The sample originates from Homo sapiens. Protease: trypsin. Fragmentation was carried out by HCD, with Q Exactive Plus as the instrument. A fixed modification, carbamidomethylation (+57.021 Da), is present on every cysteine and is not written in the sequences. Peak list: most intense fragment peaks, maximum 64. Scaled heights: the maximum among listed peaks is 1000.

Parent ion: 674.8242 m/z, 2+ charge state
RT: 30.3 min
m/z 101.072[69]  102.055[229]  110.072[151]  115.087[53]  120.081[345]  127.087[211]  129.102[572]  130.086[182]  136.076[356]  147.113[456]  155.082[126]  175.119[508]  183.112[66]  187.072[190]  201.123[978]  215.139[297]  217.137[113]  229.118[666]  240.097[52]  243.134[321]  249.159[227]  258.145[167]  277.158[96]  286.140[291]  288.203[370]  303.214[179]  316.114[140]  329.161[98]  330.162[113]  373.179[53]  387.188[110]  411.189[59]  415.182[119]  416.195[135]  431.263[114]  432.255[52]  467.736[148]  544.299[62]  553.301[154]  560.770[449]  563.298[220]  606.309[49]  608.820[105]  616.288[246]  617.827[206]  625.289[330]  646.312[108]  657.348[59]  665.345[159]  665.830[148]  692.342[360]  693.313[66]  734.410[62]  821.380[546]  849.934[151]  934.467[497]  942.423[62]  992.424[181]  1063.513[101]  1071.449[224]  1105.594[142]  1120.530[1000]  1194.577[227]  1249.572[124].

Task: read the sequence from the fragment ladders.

The precursor sits at m/z 674.8242 with charge 2+, so the neutral mass is 1347.634 Da.

In the y series, reading runs from the C-terminus and begins at water plus a proton (19.018):
y1 147.113: +128.095 = K
y2 303.214: +156.101 = R
y3 432.255: +129.041 = E
y4 563.298: +131.043 = M
y5 692.342: +129.044 = E
y6 821.380: +129.038 = E
y7 934.467: +113.087 = L/I
y8 1063.513: +129.046 = E
y9 1120.530: +57.017 = G
y10 1249.572: +129.042 = E
Intact peptide (MH+) less the final y ion: 99.07 = V

From the N-terminus, the b series, with one proton (1.007) as its origin:
b2 229.118: +228.111 = maybe D + L/I, or E + V, or M + P; order not shown
b3 286.140: +57.022 = G
b4 415.182: +129.042 = E

Record: peptide VEGELEEMERK, matched; mass 1347.634 Da, calculated. Caveat: nothing in these steps tells L from I.

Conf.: secure, 99%
Ions assigned: 147.113 y1; 303.214 y2; 432.255 y3; 563.298 y4; 692.342 y5; 821.380 y6; 934.467 y7; 467.736 y7++; 1063.513 y8; 1120.530 y9; 560.770 y9++; 1249.572 y10; 625.289 y10++; 229.118 b2; 286.140 b3; 415.182 b4; 129.102 y1-H2O; 130.086 y1-NH3; 616.288 y10-H2O++; 201.123 a2; 258.145 a3; 387.188 a4; 187.072 internal-EG; 215.139 internal-EL-CO; 243.134 internal-EL; 316.114 internal-EGE; 102.055 imm E